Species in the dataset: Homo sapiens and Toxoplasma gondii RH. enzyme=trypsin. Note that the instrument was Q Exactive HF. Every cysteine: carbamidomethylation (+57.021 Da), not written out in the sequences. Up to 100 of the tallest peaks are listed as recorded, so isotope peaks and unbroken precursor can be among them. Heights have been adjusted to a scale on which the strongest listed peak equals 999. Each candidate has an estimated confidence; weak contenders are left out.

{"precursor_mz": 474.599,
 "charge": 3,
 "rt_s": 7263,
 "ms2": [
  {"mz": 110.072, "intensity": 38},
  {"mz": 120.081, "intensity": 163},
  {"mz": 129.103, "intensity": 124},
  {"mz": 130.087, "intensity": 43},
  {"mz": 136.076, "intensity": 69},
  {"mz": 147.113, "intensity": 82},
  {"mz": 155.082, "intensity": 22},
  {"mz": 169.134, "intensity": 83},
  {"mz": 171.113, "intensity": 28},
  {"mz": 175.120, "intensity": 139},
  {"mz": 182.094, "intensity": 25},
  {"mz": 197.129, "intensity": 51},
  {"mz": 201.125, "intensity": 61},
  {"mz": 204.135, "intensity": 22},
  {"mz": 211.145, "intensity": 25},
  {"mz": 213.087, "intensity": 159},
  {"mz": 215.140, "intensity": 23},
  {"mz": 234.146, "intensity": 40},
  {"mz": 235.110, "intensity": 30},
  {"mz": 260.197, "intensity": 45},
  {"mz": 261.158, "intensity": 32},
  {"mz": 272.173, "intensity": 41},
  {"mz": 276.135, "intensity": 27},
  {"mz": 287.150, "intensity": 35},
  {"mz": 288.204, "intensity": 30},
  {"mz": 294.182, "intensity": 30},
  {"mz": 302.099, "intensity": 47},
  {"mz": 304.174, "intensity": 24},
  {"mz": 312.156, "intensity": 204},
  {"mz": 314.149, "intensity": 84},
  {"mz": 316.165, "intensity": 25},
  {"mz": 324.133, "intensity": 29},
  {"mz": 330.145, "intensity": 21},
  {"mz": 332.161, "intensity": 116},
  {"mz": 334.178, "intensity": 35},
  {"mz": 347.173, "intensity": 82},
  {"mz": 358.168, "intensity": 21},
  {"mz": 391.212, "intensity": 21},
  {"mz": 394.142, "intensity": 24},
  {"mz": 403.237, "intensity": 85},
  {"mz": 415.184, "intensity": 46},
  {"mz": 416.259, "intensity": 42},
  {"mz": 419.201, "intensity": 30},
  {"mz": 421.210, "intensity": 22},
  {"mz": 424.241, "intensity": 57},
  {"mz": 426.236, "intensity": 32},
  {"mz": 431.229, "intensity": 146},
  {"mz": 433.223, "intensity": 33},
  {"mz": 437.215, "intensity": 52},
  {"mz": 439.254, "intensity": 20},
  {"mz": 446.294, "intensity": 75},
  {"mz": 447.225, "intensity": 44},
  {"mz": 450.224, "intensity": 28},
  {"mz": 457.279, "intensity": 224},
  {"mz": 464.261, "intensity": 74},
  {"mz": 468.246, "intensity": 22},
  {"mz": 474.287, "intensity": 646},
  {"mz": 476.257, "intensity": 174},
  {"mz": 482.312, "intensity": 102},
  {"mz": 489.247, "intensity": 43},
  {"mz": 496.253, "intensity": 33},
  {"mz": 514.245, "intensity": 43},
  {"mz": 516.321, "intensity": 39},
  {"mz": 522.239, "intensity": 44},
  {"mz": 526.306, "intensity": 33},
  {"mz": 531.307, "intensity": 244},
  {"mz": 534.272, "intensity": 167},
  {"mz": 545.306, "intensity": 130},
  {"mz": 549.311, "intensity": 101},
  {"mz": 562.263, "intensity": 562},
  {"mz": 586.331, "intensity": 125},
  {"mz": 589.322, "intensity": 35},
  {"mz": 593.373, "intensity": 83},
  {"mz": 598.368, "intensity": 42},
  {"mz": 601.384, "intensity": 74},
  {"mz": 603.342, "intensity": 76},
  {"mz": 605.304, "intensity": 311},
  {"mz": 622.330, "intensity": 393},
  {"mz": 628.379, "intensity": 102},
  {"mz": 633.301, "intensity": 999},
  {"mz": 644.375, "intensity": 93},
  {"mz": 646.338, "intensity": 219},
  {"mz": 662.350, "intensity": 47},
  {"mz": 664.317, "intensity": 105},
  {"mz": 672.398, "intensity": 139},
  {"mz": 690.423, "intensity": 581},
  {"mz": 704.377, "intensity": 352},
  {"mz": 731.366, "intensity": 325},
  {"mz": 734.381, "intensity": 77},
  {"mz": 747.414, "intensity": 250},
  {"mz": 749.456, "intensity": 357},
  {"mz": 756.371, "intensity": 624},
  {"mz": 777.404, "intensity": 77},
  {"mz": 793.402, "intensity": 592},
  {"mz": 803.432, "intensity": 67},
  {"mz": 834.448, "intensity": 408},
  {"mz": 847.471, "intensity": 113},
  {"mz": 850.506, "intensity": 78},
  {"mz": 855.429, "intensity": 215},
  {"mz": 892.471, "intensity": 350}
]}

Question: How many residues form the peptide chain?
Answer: Number of residues: 12.

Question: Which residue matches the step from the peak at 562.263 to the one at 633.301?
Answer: That is a gap of 71.038, so it matches alanine (A) (residue mass 71.037).

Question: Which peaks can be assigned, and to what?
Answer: 147.11 -> y1+; 260.20 -> y2+; 593.37 -> y5+; 690.42 -> y6+; 304.17 -> b2+; 433.22 -> b3+; 562.26 -> b4+; 633.30 -> b5+; 129.10 -> y1-H2O+; 130.09 -> y1-NH3+; 672.40 -> y6-H2O+; 287.15 -> b2-NH3+; 358.17 -> b6-NH3++; 450.22 -> b8-NH3++; 534.27 -> a4+; 605.30 -> a5+; 314.15 -> int. PSF-H2O; 316.17 -> int. SFV-H2O; 332.16 -> int. PSF; 334.18 -> int. SFV; 431.23 -> int. VPSF; 120.08 -> imm(F)

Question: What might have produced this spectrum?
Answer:
1. FREEAVPSFVLK (99%)
Probably co-isolated: IGDELVFDMKPR [z=3] - 171.11 -> b2+; 175.12 -> y1+; 272.17 -> y2+; 415.18 -> b4+; 531.31 -> y4+; 646.34 -> y5+; 793.40 -> y6+; 892.47 -> y7+